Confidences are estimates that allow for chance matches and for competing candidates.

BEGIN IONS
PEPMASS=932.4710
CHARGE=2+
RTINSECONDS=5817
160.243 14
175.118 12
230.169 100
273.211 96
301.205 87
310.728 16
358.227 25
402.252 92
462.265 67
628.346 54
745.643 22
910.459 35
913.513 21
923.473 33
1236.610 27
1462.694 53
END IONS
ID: (+229.16)-ATPEPSSTLSSDTVSR
Assignment confidence: very likely
Mods: a TMT 6/10/11-plex tag on the N-terminus
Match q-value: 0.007
From protein: Coronin-1A (Coro1a, Q91ZN1)
Neutral mass: 1862.927 Da
Order not shown by the fragments: P3-E4, P5-D12, T13-S15
Labelled peaks: 175.12 y1, 230.17 tag ion, 273.21 a1, 301.21 b1, 402.25 b2, 462.27 y4, 628.35 b4, 923.47 precursor-H2O++, 1236.61 y12, 1462.69 y14

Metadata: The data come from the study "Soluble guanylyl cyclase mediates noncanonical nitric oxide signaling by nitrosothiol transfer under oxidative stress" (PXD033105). Organisms in this study: Mus musculus and Rattus norvegicus. The protein sample was treated with trypsin for digestion. Instrument: Q Exactive HF.